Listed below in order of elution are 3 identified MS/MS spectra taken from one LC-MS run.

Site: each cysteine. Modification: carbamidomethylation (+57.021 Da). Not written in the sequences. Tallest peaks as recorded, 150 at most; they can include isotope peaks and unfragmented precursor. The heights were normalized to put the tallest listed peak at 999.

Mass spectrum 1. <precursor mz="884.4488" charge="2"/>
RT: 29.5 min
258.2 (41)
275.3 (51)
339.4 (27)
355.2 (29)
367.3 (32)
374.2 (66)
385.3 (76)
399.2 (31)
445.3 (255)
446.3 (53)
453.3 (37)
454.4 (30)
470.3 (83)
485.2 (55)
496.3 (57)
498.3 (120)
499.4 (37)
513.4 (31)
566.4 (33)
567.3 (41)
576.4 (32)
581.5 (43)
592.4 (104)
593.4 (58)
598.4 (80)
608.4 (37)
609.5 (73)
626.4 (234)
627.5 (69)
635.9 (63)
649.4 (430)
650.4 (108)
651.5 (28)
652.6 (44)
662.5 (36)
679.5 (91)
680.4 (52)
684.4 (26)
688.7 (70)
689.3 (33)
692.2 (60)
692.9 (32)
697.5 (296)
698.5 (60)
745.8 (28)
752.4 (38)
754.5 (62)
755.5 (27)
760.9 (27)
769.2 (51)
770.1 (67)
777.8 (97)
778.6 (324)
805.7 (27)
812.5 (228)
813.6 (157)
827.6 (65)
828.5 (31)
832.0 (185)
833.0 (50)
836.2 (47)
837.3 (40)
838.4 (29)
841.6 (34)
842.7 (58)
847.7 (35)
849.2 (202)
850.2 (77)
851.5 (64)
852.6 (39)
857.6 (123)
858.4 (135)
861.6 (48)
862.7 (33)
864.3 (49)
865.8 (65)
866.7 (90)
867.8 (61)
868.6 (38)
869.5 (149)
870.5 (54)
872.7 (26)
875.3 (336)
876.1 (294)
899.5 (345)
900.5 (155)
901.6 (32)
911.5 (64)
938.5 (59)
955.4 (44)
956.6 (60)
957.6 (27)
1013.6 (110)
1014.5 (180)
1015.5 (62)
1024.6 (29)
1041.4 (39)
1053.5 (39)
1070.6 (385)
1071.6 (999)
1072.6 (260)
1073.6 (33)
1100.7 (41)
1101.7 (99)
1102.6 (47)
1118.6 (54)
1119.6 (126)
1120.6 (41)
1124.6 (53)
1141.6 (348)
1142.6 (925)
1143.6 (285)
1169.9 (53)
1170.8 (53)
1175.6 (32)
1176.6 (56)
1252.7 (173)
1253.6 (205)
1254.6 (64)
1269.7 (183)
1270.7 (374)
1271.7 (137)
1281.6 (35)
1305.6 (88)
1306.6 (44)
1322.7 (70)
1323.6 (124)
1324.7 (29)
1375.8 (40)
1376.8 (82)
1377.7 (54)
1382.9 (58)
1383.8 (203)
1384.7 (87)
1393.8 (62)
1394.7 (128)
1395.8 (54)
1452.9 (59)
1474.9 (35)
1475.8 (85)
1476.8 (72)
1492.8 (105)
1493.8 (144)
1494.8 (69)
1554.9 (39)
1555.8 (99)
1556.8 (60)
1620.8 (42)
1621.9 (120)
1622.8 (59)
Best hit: LVGDLQAGN(deam)SYGFAVQK [confident]
Mods: deamidation on N9; Calculated monoisotopic mass: 1766.8839 Da; Cleavages seen: 14 of 16; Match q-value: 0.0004; Precursor neutral mass: 1766.883 Da; Order not fixed by the main ion series: L1-V2, G3-D4
Labelled peaks:
258.2: y2-NH3
275.3: y2
367.3: b4-H2O
374.2: y3
385.3: b4
445.3: y4
446.3: y4 iso1
470.3: a5
498.3: b5
499.4: b5 iso1
592.4: y5
598.4: a6
608.4: b6-H2O
609.5: b6-NH3
626.4: b6
627.5: b6 iso1
649.4: y6
650.4: y6 iso1
679.5: b7-H2O
697.5: b7
698.5: b7 iso1
754.5: b8
755.5: b8 iso1
778.6: y15++
812.5: y7
851.5: b9-H2O
852.6: b9-H2O iso1
869.5: b9
870.5: b9 iso1
875.3: prec-H2O++
899.5: y8
900.5: y8 iso1
938.5: b10-H2O
956.6: b10
957.6: b10 iso1
1014.5: y9
1015.5: y9 iso1
1053.5: y10-H2O
1071.6: y10
1072.6: y10 iso1
1119.6: b11
1120.6: b11 iso1
1124.6: y11-H2O
1142.6: y11
1143.6: y11 iso1
1176.6: b12
1252.7: y12-H2O
1253.6: y12-NH3
1254.6: y12-NH3 iso1
1270.7: y12
1271.7: y12 iso1
1305.6: b13-H2O
1323.6: b13
1324.7: b13 iso1
1376.8: b14-H2O
1383.8: y13
1384.7: y13 iso1
1394.7: b14
1395.8: b14 iso1
1475.8: b15-H2O
1493.8: b15
1494.8: b15 iso1
1555.8: y15
1556.8: y15 iso1
1621.9: b16
1622.8: b16 iso1

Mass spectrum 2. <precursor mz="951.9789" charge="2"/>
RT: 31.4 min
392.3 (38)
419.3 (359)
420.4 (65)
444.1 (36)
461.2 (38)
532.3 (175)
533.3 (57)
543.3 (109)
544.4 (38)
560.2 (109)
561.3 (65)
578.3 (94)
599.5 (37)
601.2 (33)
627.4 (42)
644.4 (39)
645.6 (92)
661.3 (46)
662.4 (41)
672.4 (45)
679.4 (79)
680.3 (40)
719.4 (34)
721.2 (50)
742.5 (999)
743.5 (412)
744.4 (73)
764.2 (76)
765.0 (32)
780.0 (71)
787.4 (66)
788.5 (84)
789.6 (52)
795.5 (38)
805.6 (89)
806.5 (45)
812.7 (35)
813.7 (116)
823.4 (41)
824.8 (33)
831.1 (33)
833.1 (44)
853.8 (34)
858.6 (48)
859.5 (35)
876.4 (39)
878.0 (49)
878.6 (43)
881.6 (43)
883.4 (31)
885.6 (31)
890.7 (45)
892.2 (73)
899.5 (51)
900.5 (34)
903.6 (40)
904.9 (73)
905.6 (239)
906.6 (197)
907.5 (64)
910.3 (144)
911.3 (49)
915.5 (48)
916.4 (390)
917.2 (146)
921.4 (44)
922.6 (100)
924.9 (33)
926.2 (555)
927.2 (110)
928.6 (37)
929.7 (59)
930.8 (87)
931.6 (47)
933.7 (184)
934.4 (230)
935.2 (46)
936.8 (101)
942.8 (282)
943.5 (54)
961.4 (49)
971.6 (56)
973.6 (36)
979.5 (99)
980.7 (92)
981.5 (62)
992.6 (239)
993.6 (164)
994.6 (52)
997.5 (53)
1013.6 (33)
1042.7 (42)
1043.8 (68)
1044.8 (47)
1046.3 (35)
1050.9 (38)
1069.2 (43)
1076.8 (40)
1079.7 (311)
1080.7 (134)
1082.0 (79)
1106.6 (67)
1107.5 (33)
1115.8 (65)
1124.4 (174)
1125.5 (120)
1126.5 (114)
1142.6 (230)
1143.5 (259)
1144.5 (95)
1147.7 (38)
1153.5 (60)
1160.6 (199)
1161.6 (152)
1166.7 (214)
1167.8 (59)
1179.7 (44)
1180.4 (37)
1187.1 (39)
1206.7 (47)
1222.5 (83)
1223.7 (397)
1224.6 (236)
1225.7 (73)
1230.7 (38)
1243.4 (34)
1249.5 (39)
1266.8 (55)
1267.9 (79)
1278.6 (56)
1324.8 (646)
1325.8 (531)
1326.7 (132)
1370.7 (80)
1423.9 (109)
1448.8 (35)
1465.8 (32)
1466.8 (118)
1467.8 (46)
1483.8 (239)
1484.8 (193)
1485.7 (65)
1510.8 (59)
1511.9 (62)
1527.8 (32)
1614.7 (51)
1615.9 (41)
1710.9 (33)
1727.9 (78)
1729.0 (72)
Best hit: NYNSVTGSSSYPIIMIR with an M+1 precursor [confident]
Mods: none; Calculated monoisotopic mass: 1900.9353 Da; Cleavages seen: 14 of 16; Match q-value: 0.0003; Precursor neutral mass: 1901.943 Da (M+1 peak); Order not fixed by the main ion series: N1-N3
Labelled peaks:
392.3: b3
419.3: y3
420.4: y3 iso1
461.2: b4-H2O
532.3: y4
533.3: y4 iso1
560.2: b5-H2O
578.3: b5
627.4: y5-H2O
645.6: y5
661.3: b6-H2O
679.4: b6
680.3: b6 iso1
719.4: b7-NH3
742.5: y6
743.5: y6 iso1
823.4: b8
905.6: y7
910.3: b9
911.3: b9 iso1
942.8: prec-H2O++
979.5: b10-H2O
992.6: y8
993.6: y8 iso1
997.5: b10
1079.7: y9
1080.7: y9 iso1
1142.6: b11-H2O
1143.5: b11-NH3
1144.5: b11-NH3 iso1
1160.6: b11
1161.6: b11 iso1
1166.7: y10
1167.8: y10 iso1
1206.7: y11-NH3
1223.7: y11
1224.6: y11 iso1
1324.8: y12
1325.8: y12 iso1
1370.7: b13
1423.9: y13
1465.8: b14-H2O
1466.8: b14-NH3
1467.8: b14-NH3 iso1
1483.8: b14
1484.8: b14 iso1
1510.8: y14
1511.9: y14 iso1
1614.7: b15
1615.9: b15 iso1
1710.9: b16-NH3
1727.9: b16
1729.0: b16 iso1

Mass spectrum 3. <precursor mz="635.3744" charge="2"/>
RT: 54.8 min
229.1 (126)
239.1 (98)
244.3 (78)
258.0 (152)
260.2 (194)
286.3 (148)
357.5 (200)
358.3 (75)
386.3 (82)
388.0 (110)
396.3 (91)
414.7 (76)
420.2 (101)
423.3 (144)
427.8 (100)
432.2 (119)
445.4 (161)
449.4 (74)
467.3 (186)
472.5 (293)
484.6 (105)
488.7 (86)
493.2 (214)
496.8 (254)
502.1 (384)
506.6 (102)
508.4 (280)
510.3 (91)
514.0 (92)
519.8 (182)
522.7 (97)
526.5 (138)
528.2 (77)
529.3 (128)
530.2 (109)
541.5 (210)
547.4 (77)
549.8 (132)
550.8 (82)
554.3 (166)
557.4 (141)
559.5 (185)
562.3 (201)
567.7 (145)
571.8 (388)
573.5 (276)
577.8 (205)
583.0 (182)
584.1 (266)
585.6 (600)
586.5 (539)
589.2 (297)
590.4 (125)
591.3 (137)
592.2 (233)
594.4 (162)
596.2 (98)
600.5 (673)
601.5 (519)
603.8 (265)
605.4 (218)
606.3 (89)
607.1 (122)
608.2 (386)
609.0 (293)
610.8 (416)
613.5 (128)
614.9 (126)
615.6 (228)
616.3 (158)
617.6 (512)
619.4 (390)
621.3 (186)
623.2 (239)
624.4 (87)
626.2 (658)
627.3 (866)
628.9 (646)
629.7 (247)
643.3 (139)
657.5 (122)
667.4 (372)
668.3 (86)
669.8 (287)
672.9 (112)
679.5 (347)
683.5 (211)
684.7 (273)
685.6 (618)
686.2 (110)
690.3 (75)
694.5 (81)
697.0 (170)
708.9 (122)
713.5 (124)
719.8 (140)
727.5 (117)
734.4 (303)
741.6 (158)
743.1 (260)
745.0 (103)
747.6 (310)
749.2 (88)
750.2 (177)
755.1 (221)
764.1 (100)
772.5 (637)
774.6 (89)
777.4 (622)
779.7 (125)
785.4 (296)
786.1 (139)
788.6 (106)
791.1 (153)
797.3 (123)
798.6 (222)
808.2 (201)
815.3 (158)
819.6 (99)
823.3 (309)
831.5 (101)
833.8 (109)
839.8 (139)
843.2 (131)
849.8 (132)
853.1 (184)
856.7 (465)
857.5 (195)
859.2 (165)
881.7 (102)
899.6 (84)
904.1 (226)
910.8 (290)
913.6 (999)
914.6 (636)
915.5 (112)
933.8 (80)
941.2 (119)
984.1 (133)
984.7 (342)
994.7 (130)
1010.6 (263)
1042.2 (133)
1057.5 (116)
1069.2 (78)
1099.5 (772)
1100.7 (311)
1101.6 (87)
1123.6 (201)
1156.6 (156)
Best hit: AVDAGN(deam)GVLLVIK [confident]
Mods: deamidation on N6; Calculated monoisotopic mass: 1268.7340 Da; Cleavages seen: 10 of 12; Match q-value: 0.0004; Precursor neutral mass: 1268.734 Da; Order not fixed by the main ion series: A1-V2, L10-V11
Labelled peaks:
260.2: y2
286.3: b3
386.3: a5
396.3: b5-H2O
472.5: y4
529.3: b6
585.6: y5
626.2: prec-H2O++
627.3: prec-NH3++
684.7: y6
685.6: b8
741.6: y7
798.6: b9
856.7: y8
857.5: y8 iso1
913.6: y9
914.6: y9 iso1
984.7: y10
1010.6: b11
1099.5: y11
1100.7: y11 iso1
1123.6: b12

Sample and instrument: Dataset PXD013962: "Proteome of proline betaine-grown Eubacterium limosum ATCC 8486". Sampled organism(s): Eubacterium limosum. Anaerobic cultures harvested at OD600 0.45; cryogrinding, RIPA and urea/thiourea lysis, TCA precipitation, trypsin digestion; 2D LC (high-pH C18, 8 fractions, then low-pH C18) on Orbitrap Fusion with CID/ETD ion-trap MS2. The sample: strain: ATCC 8486; material: cells; medium: defined medium with 50 mM proline betaine; treatment: growth substrate proline betaine. The peptides come from proteins digested with trypsin. The instrument was Orbitrap Fusion. The fragment scans are low resolution (about ±0.5 m/z).